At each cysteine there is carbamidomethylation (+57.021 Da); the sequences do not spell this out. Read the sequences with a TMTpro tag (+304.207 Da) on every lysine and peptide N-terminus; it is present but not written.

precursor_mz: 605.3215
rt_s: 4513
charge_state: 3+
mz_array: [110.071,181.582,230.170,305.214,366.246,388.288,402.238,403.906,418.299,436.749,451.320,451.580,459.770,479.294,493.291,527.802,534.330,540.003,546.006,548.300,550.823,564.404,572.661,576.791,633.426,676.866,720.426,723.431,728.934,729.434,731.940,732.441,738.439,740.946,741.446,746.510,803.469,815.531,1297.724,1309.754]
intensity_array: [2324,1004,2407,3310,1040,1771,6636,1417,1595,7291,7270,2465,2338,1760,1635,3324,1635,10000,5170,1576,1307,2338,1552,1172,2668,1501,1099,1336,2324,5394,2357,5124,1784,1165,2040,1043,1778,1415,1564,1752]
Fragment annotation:
y1 451.320
y2 564.404
b1 418.299
b4 803.469
b4^2+ 402.238
y3-H3PO4 633.426
y4-H3PO4 746.510
b5-H3PO4^2+ 436.749
b6-H3PO4^2+ 493.291
b7-H3PO4^2+ 576.791
parent-H3PO4^3+ 572.661
tag ion 305.214
Candidate sequences:
1. IRNDS[Phospho]LS[Phospho]IK (prob. 99%)
Mods: phosphorylation on S5 and phosphorylation on S7 | Calculated monoisotopic mass: 1812.9397 Da | Matched intensity: 36% | Bond coverage: 4 of 8 | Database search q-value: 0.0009 | Protein: Uncharacterized protein (PF3D7_0825000, C0H4X7) | Observed mass: 1812.943 Da | Order taken from the database: R2-D4, S5-S7

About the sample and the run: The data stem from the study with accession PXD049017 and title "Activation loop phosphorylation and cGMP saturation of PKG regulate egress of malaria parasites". Taxon: Plasmodium falciparum 3D7. Recorded for this sample: strain: 3D7; material: schizonts; treatment: compound 2 for 2 h then washout for 15 min; extract: phosphopeptides (SMOAC TiO2 and Fe-NTA), high pH reversed-phase fraction; tmt mix: PKG-GFP control, pkg T695A and pkg T695E lines (rapamycin treated), 3 biological x 2 technical replicates; fraction: 4. Proteolysis: trypsin. The mass spectrometer used was Orbitrap Eclipse, with HCD as the fragmentation method.